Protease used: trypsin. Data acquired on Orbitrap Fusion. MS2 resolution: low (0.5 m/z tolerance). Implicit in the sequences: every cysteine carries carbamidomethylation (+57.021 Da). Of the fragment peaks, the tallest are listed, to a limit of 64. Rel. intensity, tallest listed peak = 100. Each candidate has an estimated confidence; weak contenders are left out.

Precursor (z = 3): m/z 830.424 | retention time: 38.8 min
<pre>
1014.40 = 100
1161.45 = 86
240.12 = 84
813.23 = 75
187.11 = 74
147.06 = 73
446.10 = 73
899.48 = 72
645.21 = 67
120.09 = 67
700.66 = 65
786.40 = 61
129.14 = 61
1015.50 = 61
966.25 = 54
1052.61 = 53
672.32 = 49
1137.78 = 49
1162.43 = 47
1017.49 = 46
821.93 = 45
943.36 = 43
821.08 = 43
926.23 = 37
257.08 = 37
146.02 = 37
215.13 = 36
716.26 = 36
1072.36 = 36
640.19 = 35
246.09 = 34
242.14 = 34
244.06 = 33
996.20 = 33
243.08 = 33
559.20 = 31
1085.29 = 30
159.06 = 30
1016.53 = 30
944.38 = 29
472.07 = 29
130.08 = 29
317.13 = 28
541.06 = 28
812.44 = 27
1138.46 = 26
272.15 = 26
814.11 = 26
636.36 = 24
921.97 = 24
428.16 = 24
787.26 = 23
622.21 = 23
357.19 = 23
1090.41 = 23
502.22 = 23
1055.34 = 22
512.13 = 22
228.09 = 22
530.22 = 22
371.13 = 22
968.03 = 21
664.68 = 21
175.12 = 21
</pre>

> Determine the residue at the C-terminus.
Lysine (K)

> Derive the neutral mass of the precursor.
2488.250 Da [(m/z − 1.00728) × 3].

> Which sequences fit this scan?
[+42.0106]-MDKLDANLEQQFDLNLIEAVK
Chance of being right: 0.99
Alternatives: -

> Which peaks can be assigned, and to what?
F immonium	120.09
a1	146.02
y1	147.06
y3^2+	159.06
y2-H2O	228.09
y2	246.09
y3	317.13
y4-H2O	428.16
y4	446.10
b8^2+	472.07
a4	502.22
b4-H2O	512.13
b4	530.22
y5	559.20
y11-H2O^2+	636.36
b5 or y11^2+	645.21
b11^2+	664.68
y6	672.32
b6	716.26
y7	786.40
y7 isotope	787.26
y8	899.48
b8	943.36
b8 isotope	944.38
b16^2+	966.25
y9	1014.40
y9 isotope	1015.50
b9-NH3	1055.34
b9	1072.36
y10	1161.45
y10 isotope	1162.43

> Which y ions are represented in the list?
y1, y2, y3, y4, y5, y6, y7, y8, y9 and y10.

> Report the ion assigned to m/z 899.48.
The signal at m/z 899.48 is annotated y8: the last 8 residues (LNLIEAVK), charge 1+.

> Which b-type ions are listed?
b4, b6, b8, b9, b11 and b16.